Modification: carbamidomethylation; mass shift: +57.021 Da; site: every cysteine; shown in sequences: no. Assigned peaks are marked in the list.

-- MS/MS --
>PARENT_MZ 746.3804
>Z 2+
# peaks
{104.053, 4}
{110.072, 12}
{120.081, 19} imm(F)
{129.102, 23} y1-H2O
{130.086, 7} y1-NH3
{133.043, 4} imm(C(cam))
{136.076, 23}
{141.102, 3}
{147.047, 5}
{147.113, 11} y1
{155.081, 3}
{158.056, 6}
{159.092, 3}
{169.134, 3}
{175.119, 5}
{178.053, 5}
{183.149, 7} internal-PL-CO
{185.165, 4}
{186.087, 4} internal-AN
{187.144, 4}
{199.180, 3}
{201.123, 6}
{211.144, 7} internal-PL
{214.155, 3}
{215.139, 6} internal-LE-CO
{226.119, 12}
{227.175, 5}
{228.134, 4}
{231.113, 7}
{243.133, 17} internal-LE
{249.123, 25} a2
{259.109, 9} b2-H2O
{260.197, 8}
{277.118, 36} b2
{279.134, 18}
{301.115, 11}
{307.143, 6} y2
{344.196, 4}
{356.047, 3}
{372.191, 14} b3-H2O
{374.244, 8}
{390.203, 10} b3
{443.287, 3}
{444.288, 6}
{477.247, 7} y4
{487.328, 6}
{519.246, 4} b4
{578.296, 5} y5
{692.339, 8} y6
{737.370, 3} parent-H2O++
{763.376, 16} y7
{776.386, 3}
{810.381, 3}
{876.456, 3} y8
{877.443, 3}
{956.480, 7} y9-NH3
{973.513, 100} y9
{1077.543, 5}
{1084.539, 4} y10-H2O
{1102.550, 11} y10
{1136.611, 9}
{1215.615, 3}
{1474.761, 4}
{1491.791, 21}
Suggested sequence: EFLEPLANTGLCK - firm
Modified residues: only the fixed ones
Calculated monoisotopic mass: 1490.7439 Da
Matched intensity: 61%
Protein's organism: Nematostella vectensis
Order not shown by the fragments: E1-F2, G10-L11

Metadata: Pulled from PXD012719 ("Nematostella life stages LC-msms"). The specimen is from Nematostella vectensis. Enzyme: trypsin. What were the spectra measured on? Q Exactive. The peak lists were processed by MaxQuant, which moves fragments of known charge to their 1+ m/z.